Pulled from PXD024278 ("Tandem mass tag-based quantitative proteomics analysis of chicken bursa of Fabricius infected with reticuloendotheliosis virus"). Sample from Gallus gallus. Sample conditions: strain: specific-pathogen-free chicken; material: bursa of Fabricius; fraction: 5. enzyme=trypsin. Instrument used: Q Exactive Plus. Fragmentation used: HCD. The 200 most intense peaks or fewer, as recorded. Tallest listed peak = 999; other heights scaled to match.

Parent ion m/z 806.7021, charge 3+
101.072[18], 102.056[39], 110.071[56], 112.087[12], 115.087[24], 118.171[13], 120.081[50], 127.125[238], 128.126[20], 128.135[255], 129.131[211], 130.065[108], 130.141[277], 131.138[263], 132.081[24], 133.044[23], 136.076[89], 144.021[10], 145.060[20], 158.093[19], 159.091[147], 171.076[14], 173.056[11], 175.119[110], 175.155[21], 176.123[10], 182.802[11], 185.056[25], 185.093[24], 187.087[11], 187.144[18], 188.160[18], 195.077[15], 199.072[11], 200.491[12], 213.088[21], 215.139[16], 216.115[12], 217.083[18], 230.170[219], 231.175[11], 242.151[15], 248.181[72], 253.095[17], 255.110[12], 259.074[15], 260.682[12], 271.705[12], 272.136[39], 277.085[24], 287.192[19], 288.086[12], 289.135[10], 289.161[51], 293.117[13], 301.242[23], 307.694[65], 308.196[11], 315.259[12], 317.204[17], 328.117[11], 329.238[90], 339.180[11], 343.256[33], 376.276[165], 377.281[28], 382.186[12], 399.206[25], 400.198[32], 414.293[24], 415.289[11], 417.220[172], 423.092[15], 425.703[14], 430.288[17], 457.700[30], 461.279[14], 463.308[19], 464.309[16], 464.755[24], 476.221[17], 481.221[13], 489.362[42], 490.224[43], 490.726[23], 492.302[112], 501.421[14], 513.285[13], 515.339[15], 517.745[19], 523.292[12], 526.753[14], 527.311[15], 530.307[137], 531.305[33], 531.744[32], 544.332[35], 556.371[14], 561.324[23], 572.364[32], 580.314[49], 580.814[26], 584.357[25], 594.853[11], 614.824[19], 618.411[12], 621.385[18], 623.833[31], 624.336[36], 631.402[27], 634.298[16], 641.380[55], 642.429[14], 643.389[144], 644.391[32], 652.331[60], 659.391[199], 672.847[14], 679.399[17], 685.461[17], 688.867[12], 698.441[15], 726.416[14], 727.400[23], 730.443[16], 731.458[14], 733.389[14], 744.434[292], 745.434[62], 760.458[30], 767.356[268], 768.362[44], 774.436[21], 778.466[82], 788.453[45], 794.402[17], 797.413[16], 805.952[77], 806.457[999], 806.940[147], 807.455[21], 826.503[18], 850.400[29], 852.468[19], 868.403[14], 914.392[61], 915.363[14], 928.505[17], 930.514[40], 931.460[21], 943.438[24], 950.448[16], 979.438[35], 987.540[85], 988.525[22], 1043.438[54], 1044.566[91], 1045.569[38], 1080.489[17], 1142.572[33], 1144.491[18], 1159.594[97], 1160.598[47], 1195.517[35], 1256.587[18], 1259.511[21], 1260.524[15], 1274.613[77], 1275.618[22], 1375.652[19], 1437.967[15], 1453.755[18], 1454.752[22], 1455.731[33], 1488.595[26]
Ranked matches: {"[TMT6plex]-VYC[Carbamidomethyl]DM[Oxidation]ETDN[Deamidated]GGWTLIQNR": "99%"}
Elemental formula: C99[13C]4H157N26[15N]O36S2
Precursor mass error: +0.6 ppm
Bonds covered: 17 of 17
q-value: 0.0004
From protein: Fibrinogen beta chain (FGB, Q02020)
Neutral mass: 2417.084 Da
Order not shown by the fragments: none
Peak annotations:
y6 744.43
reporter ion 130.14
b4 767.36
reporter ion 131.14
reporter ion 128.14
reporter ion 127.13
intact tag 230.17
reporter ion 129.13
y3 417.22
imm W 159.09
y5 643.39
y4 530.31
b2 492.30
y1 175.12
y10 1159.59
y9 1044.57
b1 329.24
imm Y 136.08
y8 987.54
y11 1274.61
y6 iso1 745.43
b5 914.39
b3 652.33
b6 1043.44
y2 289.16
y10 iso1 1160.60
b4 iso1 768.36
y7 930.51
y2-NH3 272.14
imm E 102.06
y9 iso1 1045.57
a3 624.34
b8-CH4SO 1195.52
b6-CH4SO 979.44
y4 iso1 531.31
y10-NH3 1142.57
y3-NH3 400.20
y5 iso1 644.39
b5-CH4SO 850.40
b11 1488.60
y3-H2O 399.21
int. M[Oxidation]E 277.09
y6-NH3 727.40
imm C(cam) 133.04
a1 301.24
y11 iso1 1275.62
b8 1259.51
reporter ion 128.13
int. N[Deamidated]G-CO 145.06
y12 1375.65
y1-NH3 158.09
imm Q 101.07
y11-H2O 1256.59
int. TD 217.08
b7 1144.49
int. TL-CO 187.14
b7-CH4SO 1080.49
int. TL 215.14
int. M[Oxidation]E-H2O 259.07
b8 iso1 1260.52
int. IQ 242.15
y6-H2O 726.42
y4-NH3 513.29
imm R-NH3 112.09
intact tag iso1 231.18
int. N[Deamidated]G 173.06
int. TD-H2O 199.07
y1 iso1 176.12